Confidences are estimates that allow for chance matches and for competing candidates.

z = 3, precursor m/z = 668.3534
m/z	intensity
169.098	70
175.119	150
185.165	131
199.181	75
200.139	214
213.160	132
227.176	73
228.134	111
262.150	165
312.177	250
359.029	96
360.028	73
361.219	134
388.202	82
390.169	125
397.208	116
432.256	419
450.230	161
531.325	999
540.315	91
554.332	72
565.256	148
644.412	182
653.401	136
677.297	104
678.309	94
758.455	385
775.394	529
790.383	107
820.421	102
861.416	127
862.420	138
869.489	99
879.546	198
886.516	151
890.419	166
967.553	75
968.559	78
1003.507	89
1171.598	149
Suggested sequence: NIASLGIYPAIDPLDSTSR, 99%
Modifications: none; Theoretical neutral mass: 2002.0371 Da; Mass error: +0.6 ppm; Explained intensity: 31%; Cleavages seen: 9 of 18; Observed mass: 2002.038 Da; Order not shown by the fragments: N1-I2, A3-Y8, P9-A10, P13-L14, S16-T17
Peak identities:
mz,ion
175.119,y1
200.139,a2
228.134,b2
262.150,y2
388.202,y7²⁺
397.208,internal PAID
450.230,y4
565.256,y5
775.394,y7
890.419,y8
1003.507,y9
1171.598,y11

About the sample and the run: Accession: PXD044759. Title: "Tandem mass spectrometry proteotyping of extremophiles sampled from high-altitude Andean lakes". Conditions of this sample: organism: unclassified Chromatiaceae bacterium; strain: isolate SS13; material: cells. The digest was prepared with trypsin. Measurements were performed with Q Exactive HF as the instrument.